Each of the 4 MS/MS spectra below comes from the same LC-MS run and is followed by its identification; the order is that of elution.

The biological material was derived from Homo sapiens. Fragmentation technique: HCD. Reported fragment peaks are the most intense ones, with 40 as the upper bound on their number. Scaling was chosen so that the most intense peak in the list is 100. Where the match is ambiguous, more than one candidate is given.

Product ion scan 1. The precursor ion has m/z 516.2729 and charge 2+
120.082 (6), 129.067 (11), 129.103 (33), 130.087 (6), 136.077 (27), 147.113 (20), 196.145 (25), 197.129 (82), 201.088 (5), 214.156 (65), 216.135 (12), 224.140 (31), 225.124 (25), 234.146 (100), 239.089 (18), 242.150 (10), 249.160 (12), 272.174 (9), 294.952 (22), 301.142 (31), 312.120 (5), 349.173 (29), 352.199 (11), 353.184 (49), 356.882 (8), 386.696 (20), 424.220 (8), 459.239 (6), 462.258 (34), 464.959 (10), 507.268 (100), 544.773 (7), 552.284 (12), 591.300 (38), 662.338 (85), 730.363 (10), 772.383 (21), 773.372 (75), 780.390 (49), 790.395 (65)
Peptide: QIQAELDSK [secure]
Error: +1.7 ppm
Intensity explained: 76%
Order not fixed by the main ion series: Q1-I2
Matched peaks:
120.082 6 none
129.067 11 none
129.103 33 y1-18
130.087 6 y1-17
136.077 27 none
147.113 20 y1
196.145 25 none
197.129 82 none
201.088 5 internal AE
214.156 65 a2
216.135 12 y2-18
224.140 31 b2-18
225.124 25 b2-17
234.146 100 y2
239.089 18 none
242.150 10 b2
249.160 12 none
272.174 9 none
294.952 22 none
301.142 31 none
312.120 5 none
349.173 29 y3
352.199 11 b3-18
353.184 49 b3-17
356.882 8 none
386.696 20 y7-18^2+
424.220 8 b4-17
459.239 6 none
462.258 34 y4
464.959 10 none
507.268 100 precursor-18^2+
544.773 7 none
552.284 12 b5-18
591.300 38 y5
662.338 85 y6
730.363 10 none
772.383 21 y7-18
773.372 75 y7-17
780.390 49 b7-18
790.395 65 y7

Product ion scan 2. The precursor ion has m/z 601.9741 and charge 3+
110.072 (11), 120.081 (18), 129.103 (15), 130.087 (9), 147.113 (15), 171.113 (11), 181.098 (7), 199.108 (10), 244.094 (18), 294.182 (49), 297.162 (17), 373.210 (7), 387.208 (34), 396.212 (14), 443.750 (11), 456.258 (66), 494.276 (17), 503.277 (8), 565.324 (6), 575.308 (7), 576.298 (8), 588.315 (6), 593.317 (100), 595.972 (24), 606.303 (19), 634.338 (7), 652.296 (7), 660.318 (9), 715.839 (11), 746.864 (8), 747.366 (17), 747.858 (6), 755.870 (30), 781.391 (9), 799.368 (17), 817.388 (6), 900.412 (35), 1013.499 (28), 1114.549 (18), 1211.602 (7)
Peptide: RIADHPTLTFNEDFK [secure]
Error: +2.9 ppm
Intensity explained: 88%
Order not fixed by the main ion series: R1-D4, N11-D13
Matched peaks:
110.072 11 imm H
120.081 18 imm F
129.103 15 y1-18
130.087 9 y1-17
147.113 15 y1
171.113 11 internal PT-28
181.098 7 internal PT-18
199.108 10 internal PT
244.094 18 internal NE
294.182 49 y2
297.162 17 b5^2+
373.210 7 none
387.208 34 b7-18^2+
396.212 14 b7^2+
443.750 11 b8-18^2+
456.258 66 b4
494.276 17 b9-18^2+
503.277 8 b9^2+
565.324 6 a5
575.308 7 b5-18
576.298 8 none
588.315 6 none
593.317 100 b5
595.972 24 precursor-18^3+
606.303 19 y10^2+
634.338 7 none
652.296 7 y5
660.318 9 none
715.839 11 none
746.864 8 b13-18^2+
747.366 17 none
747.858 6 none
755.870 30 b13^2+
781.391 9 none
799.368 17 y6
817.388 6 none
900.412 35 y7
1013.499 28 y8
1114.549 18 y9
1211.602 7 y10

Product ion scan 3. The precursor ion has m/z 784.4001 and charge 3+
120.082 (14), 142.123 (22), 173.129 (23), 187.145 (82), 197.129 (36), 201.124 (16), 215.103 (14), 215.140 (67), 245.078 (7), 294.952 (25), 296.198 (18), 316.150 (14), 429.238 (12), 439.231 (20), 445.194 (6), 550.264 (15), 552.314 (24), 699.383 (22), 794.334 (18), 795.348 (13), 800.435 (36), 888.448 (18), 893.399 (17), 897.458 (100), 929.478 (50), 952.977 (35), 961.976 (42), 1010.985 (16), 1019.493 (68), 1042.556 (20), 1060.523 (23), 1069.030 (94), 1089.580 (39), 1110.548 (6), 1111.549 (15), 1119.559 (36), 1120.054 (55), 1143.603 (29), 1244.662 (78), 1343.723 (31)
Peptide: ITVDEPESHVTTIETFITYR [secure]
Error: +3.9 ppm
Intensity explained: 88%
Order not fixed by the main ion series: P6-H9, T18-R20
Matched peaks:
120.082 14 imm F
142.123 22 none
173.129 23 internal TV-28
187.145 82 a2
197.129 36 b2-18
201.124 16 internal TV
215.103 14 internal VD
215.140 67 b2
245.078 7 internal DE
294.952 25 none
296.198 18 b3-18
316.150 14 internal TVD
429.238 12 b4
439.231 20 y3
445.194 6 internal TVDE
550.264 15 internal PESHV
552.314 24 y4
699.383 22 y5
794.334 18 none
795.348 13 none
800.435 36 y6
888.448 18 y15-18^2+
893.399 17 none
897.458 100 y15^2+
929.478 50 y7
952.977 35 y16-18^2+
961.976 42 y16^2+
1010.985 16 y17-17^2+
1019.493 68 y17^2+
1042.556 20 y8
1060.523 23 y18-17^2+
1069.030 94 y18^2+
1089.580 39 none
1110.548 6 y19-18^2+
1111.549 15 none
1119.559 36 y19^2+
1120.054 55 y19^2+ isotope
1143.603 29 y9
1244.662 78 y10
1343.723 31 y11

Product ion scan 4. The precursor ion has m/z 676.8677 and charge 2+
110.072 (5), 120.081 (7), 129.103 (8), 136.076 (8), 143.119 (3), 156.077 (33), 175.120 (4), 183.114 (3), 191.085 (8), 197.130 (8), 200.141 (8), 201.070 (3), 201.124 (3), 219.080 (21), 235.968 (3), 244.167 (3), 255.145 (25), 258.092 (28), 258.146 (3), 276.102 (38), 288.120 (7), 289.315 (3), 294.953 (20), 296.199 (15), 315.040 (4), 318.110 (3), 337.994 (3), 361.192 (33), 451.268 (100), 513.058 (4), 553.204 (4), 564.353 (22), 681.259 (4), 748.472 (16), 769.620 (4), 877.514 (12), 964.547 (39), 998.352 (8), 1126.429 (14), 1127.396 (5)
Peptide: MSGLSEALLPVVH [secure]
Error: +2.9 ppm
Intensity explained: 72%
Order not fixed by the main ion series: M1-S2, A7-L8, P10-V11
Matched peaks:
110.072 5 imm H
120.081 7 none
129.103 8 none
136.076 8 none
143.119 3 none
156.077 33 y1
175.120 4 none
183.114 3 internal LS-18
191.085 8 a2
197.130 8 internal PV
200.141 8 none
201.070 3 b2-18
201.124 3 internal LS
219.080 21 b2
235.968 3 none
244.167 3 none
255.145 25 y2
258.092 28 b3-18
258.146 3 internal SGL
276.102 38 b3
288.120 7 internal SEA
289.315 3 none
294.953 20 none
296.199 15 internal PVV
315.040 4 none
318.110 3 none
337.994 3 none
361.192 33 none
451.268 100 y4
513.058 4 none
553.204 4 none
564.353 22 y5
681.259 4 none
748.472 16 y7
769.620 4 none
877.514 12 y8
964.547 39 y9
998.352 8 none
1126.429 14 none
1127.396 5 none